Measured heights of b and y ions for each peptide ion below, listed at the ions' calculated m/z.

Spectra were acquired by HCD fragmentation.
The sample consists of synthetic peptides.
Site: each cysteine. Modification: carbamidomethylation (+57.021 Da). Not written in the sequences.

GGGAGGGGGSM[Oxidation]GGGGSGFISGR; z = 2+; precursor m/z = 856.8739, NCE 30
[115.05,2] b2;
[172.07,12] b3;
[175.12,12] y1;
[232.14,30] y2;
[243.11,7] b4;
[300.13,10] b5;
[319.17,100] y3;
[357.15,8] b6;
[414.17,4] b7;
[432.26,40] y4;
[471.19,4] b8;
[528.22,4] b9;
[549.75,4] y12²⁺;
[579.32,9] y5;
[593.27,3] y13²⁺;
[615.25,4] b10;
[621.78,2] y14²⁺;
[636.35,24] y6;
[678.80,4] y16²⁺;
[707.31,7] y17²⁺;
[723.38,14] y7;
[735.82,11] y18²⁺;
[771.34,2] y19²⁺;
[780.40,19] y8;
[799.85,4] y20²⁺;
[837.42,29] y9;
[894.44,29] y10;
[951.46,73] y11;
[1098.50,14] y12;
[1185.53,9] y13;
[1242.55,10] y14;
[1299.57,10] y15;
[1356.60,9] y16;
[1413.62,9] y17;
[1470.64,5] y18

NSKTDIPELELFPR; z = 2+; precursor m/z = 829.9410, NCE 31
[175.12,2] y1;
[202.08,4] b2;
[272.17,6] y2;
[330.18,7] b3;
[419.24,4] y3;
[431.22,7] b4;
[500.78,1] y8²⁺;
[532.32,6] y4;
[546.25,17] b5;
[659.34,21] b6;
[661.37,4] y5;
[729.40,12] y12²⁺;
[756.39,1] b7;
[772.92,2] y13²⁺;
[774.45,5] y6;
[903.49,3] y7;
[998.52,1] b9;
[1000.55,100] y8;
[1113.63,15] y9;
[1127.56,1] b10;
[1228.66,15] y10;
[1240.64,1] b11;
[1329.70,26] y11;
[1457.80,1] y12

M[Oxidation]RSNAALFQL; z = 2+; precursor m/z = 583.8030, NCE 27
[132.10,4] y1;
[260.16,15] y2;
[288.63,2] b5²⁺;
[304.14,1] b2;
[324.15,6] b6²⁺;
[380.69,14] b7²⁺;
[407.23,8] y3;
[454.23,7] b8²⁺;
[505.22,1] b4;
[520.31,1] y4;
[576.26,6] b5;
[647.29,36] b6;
[760.38,100] b7;
[907.45,50] b8;
[1035.50,6] b9

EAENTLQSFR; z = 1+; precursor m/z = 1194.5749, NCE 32
[175.12,86] y1;
[322.19,20] y2;
[409.22,24] y3;
[444.17,8] b4;
[537.28,19] y4;
[545.22,40] b5;
[650.36,26] y5;
[658.30,31] b6;
[751.41,22] y6;
[865.45,100] y7;
[873.39,14] b8;
[994.50,11] y8;
[1065.53,76] y9

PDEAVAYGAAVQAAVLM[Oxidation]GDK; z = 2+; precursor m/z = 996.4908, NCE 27
[147.11,20] y1;
[213.09,23] b2;
[342.13,41] b3;
[413.17,100] b4;
[512.24,54] b5;
[579.28,30] y5;
[583.27,54] b6;
[746.34,35] b7;
[749.39,16] y7;
[820.42,20] y8;
[874.39,30] b9;
[945.43,21] b10;
[948.48,30] y9;
[1047.55,22] y10;
[1118.59,30] y11;
[1246.65,81] y13;
[1409.71,53] y14;
[1480.75,43] y15

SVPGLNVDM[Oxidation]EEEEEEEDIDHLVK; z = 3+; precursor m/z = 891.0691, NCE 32
[147.11,67] y1;
[187.11,39] b2;
[246.18,36] y2;
[359.27,14] y3;
[484.76,11] y8²⁺;
[496.32,72] y4;
[611.35,77] y5;
[678.32,13] y11²⁺;
[724.44,40] y6;
[839.46,72] y7;
[968.50,88] y8;
[1002.91,27] y16²⁺;
[1052.45,12] y17²⁺;
[1097.55,100] y9;
[1194.52,14] y20²⁺;
[1226.59,57] y10;
[1243.05,67] y21²⁺;
[1355.63,18] y11;
[1484.68,13] y12

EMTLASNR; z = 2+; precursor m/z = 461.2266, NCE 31
[175.12,22] y1;
[261.09,8] b2;
[289.16,4] y2;
[362.14,2] b3;
[376.19,45] y3;
[447.23,100] y4;
[560.32,29] y5;
[661.36,58] y6;
[792.40,2] y7